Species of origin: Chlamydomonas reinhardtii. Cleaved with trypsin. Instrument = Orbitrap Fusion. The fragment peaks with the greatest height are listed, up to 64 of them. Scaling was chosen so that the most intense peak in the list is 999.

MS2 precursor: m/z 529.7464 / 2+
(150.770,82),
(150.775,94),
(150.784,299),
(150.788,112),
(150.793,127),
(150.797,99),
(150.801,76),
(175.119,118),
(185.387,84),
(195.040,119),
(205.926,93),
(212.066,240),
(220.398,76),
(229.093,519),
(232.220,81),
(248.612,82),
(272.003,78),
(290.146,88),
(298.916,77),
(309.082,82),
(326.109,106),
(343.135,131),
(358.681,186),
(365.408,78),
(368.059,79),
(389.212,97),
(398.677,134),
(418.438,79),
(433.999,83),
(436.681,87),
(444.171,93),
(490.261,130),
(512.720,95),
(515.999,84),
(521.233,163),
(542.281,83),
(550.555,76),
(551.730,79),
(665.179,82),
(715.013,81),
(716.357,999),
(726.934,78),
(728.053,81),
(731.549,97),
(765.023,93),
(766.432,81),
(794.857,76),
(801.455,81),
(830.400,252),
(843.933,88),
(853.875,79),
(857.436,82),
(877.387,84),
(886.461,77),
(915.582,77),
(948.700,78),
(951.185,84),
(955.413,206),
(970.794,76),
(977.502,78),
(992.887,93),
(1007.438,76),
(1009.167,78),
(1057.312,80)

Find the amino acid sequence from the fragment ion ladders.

The neutral mass calculated from the precursor m/z 529.7464 and charge 2+ is 1057.478 Da.

The y-ion series, read from the C-terminus, with a start of 19.018 (water plus a proton):
y1 175.119: +156.101 = R
y2 290.146: +115.027 = D
y3 389.212: +99.066 = V
y4 490.261: +101.049 = T
y6 716.357: +226.096 = maybe E + P; order not shown
y7 830.400: +114.043 = N
Remainder from the last y ion to MH+: 228.09 = maybe M + P, or N + N; order not shown

Beginning at a proton (1.007), read the b ions from the N-terminus:
b2 229.093: +228.086 = maybe M + P, or N + N; order not shown
b3 343.135: +114.042 = N

So far the sequence reads {228.086}N{226.096}TVDR, with masses in place of the unread parts.

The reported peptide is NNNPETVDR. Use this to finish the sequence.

228.086: NN, 228.086 by calculation
226.096: PE, 226.095 by calculation
Calculated mass 1057.479 Da; observed 1057.478 Da.

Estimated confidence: 99%
Explained peaks:
y1	175.119
b2-NH3	212.066
b2	229.093
y2	290.146
b3-NH3	326.109
b3	343.135
y6(2+)	358.681
y3	389.212
y4	490.261
p-NH3(2+)	521.233
y6	716.357
y7	830.400